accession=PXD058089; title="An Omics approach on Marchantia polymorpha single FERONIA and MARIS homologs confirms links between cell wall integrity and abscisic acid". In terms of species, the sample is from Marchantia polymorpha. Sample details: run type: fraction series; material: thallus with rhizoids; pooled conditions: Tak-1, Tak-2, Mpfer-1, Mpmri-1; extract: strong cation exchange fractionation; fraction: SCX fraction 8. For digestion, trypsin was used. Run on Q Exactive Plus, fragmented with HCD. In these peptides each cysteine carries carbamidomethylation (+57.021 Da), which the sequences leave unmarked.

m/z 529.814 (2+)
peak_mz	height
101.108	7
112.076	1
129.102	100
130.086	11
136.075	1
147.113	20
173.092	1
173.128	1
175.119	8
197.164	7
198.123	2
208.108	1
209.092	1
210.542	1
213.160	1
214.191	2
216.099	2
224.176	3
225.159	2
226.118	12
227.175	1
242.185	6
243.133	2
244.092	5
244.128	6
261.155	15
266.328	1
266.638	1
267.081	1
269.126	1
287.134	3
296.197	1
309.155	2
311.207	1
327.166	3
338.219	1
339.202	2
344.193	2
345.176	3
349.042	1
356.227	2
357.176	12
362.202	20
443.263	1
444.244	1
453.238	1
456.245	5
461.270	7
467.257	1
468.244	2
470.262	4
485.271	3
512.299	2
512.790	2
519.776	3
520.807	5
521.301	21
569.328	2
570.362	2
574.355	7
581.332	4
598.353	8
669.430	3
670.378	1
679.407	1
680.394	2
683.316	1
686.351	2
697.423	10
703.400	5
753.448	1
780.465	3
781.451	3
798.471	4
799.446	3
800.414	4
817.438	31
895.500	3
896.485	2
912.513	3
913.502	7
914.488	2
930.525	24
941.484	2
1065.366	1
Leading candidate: KLNELVTNK (firm, 99%)
Calculated mass: 1057.6132 Da | Intensity explained: 83% | Bonds covered: 8 of 8 | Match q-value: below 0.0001 | Precursor neutral mass: 1057.613 Da
What each peak is: 101.108 (a1) | 129.102 (y1-H2O) | 130.086 (y1-NH3) | 147.113 (y1) | 213.160 (int. LV) | 214.191 (a2) | 216.099 (int. TN) | 224.176 (b2-H2O) | 225.159 (b2-NH3) | 242.185 (b2) | 243.133 (int. EL) | 244.092 (int. NE) | 244.128 (y2-NH3) | 261.155 (y2) | 338.219 (b3-H2O) | 339.202 (b3-NH3) | 344.193 (y3-H2O) | 345.176 (y3-NH3) | 356.227 (b3) | 357.176 (int. LNE) | 362.202 (y3) | 443.263 (y4-H2O) | 444.244 (y4-NH3) | 456.245 (int. NELV) | 461.270 (y4) | 467.257 (b4-H2O) | 468.244 (b4-NH3) | 470.262 (int. LNEL) | 485.271 (b4) | 520.807 (parent-H2O++) | 521.301 (parent-NH3++) | 570.362 (a5) | 574.355 (y5) | 581.332 (b5-NH3) | 598.353 (b5) | 669.430 (a6) | 679.407 (b6-H2O) | 680.394 (b6-NH3) | 697.423 (b6) | 703.400 (y6) | 780.465 (b7-H2O) | 781.451 (b7-NH3) | 798.471 (b7) | 800.414 (y7-NH3) | 817.438 (y7) | 912.513 (b8) | 913.502 (y8-NH3) | 930.525 (y8)